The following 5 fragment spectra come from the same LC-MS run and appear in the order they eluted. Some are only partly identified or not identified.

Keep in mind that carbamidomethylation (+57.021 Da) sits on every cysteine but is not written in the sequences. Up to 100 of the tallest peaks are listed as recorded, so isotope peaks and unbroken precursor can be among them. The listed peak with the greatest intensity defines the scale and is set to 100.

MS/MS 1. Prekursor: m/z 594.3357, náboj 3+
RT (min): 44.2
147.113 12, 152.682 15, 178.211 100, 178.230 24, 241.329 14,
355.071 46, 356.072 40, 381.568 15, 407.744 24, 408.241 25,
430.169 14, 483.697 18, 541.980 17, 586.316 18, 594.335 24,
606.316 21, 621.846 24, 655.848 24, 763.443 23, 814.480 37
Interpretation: ASPALVAK(gg)DPGTVANKK (90%)
Precursor error: +0.5 ppm
Peak labels:
  147.11 y1
  814.48 y8
  407.74 y8++
  621.85 y11++
  763.44 y14++
  594.34 precursor+++

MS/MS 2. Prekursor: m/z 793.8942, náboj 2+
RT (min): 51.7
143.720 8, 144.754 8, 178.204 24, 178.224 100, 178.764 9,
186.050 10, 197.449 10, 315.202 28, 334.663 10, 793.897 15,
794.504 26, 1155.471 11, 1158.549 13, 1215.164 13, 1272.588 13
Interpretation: WK(gg)NSDEADLVPAK (60%)
Peak labels:
  315.20 y3
  1158.55 y11
  1272.59 b10
  793.90 precursor++

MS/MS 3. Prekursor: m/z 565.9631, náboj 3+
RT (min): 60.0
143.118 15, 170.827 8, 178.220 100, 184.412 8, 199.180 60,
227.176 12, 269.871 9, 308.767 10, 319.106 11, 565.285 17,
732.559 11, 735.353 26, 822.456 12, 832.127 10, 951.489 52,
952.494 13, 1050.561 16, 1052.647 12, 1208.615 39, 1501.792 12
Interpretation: LITCGTVEEK(gg)IYR (90%)
Precursor error: +0.8 ppm
Peak labels:
  822.46 y5
  951.49 y6
  1050.56 y7
  1208.62 y9
  735.35 y11++
  227.18 b2
  199.18 a2
  319.11 internal-TCG
  952.49 y6 M+1

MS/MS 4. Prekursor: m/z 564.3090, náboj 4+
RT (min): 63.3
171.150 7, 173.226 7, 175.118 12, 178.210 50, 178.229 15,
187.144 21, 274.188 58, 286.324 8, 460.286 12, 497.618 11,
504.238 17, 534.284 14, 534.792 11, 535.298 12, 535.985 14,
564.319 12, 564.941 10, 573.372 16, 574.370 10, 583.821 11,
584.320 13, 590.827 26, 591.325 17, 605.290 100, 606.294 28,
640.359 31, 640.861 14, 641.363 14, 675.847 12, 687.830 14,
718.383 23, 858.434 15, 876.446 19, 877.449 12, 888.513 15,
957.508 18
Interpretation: LPGRENK(gg)TAVVVGTITDDVR (90%)
Precursor error: -0.4 ppm
Peak labels:
  175.12 y1
  274.19 y2
  504.24 y4
  605.29 y5
  718.38 y6
  876.45 y8
  590.83 b10++
  640.36 b11++
  584.32 b16+++
  858.43 y8-H2O
  957.51 y9-H2O
  535.30 b5-H2O
  591.33 b10++ M+1
  606.29 y5 M+1
  640.86 b11++ M+1
  641.36 b11++ M+2
  877.45 y8 M+1

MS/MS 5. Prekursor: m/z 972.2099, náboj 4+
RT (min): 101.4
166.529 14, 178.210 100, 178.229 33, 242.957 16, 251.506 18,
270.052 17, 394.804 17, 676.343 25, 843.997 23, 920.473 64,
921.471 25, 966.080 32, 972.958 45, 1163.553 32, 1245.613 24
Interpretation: SK(gg)DEEADNDNYEVLFNLEELKLDQPFIDCIR (30%); SKDEEADNDNYEVLFNLEELK(gg)LDQPFIDCIR (30%)
The peaks do not settle the modification site.
Peak labels (first sequence):
  676.34 y5
  920.47 y7
  1163.55 y9
  921.47 y7 M+1

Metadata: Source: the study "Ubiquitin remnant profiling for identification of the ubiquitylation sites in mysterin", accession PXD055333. Sample origin: Homo sapiens. The sample: strain: HEK293T; material: cells; extract: K-ε-GG ubiquitin remnant peptide enrichment. Proteins were cut into peptides with trypsin. Precursors were fragmented using HCD; instrument: Orbitrap Fusion Lumos.